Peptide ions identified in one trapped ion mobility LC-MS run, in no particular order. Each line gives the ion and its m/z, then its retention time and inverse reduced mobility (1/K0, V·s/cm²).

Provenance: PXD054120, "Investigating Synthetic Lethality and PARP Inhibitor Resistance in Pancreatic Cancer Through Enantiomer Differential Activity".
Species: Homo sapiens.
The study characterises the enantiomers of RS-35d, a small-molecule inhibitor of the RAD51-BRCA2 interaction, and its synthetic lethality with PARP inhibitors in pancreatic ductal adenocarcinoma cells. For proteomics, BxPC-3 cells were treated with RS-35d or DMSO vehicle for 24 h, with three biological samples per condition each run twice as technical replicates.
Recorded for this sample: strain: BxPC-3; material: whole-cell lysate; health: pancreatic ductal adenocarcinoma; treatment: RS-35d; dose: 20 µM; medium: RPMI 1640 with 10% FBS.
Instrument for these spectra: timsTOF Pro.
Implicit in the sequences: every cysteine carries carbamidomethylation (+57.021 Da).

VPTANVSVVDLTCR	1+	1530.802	35.1	1.191
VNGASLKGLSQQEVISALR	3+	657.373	56.3	0.950
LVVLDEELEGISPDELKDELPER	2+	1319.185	48.8	1.354
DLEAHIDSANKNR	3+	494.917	16.3	0.796
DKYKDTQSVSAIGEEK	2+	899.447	17.7	1.066
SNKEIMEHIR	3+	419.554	15.2	0.740
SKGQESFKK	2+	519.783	4.5	0.830
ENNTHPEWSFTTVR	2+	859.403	29.9	1.079
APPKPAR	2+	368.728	6.9	0.794
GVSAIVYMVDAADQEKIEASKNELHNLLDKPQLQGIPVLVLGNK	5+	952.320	55.4	1.136
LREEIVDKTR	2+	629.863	14.5	0.926
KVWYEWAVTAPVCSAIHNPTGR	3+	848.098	40.2	1.104
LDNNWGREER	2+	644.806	16.9	0.927
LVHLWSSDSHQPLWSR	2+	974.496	34.2	1.204
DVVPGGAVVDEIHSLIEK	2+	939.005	51.4	1.225
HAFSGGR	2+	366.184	7.1	0.747
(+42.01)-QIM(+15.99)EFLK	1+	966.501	51.2	1.183
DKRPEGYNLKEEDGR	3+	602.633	14.1	0.833
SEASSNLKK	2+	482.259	7.0	0.823
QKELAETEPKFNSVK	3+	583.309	20.3	0.838
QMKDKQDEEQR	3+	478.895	5.7	0.764
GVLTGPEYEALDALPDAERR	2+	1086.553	40.7	1.264
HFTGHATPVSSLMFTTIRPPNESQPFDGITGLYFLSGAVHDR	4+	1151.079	51.6	1.273
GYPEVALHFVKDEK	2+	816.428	31.1	1.115
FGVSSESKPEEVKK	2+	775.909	15.3	1.079
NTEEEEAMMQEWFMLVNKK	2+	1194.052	50.9	1.318
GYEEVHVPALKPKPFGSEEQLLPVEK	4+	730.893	37.4	1.007
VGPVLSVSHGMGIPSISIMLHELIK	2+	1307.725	56.8	1.401
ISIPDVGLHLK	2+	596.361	38.1	0.968
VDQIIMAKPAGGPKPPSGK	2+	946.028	22.4	1.161
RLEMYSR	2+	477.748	15.4	0.829
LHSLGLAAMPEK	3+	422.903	26.5	0.802
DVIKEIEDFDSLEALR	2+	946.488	52.7	1.156
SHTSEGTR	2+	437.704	3.9	0.776
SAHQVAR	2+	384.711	4.0	0.748
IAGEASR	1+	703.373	7.4	1.081
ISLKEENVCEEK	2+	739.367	20.0	1.016
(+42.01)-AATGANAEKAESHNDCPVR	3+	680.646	17.1	0.947
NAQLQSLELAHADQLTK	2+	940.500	32.3	1.185
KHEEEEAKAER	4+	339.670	5.1	0.691
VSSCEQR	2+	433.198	7.0	0.783
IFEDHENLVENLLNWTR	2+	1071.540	54.4	1.220
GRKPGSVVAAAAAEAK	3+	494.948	16.9	0.847
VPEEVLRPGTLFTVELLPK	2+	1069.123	49.9	1.253
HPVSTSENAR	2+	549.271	15.6	0.859
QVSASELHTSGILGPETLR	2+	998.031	34.1	1.185
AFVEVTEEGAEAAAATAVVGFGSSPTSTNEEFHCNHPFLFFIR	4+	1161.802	58.6	1.259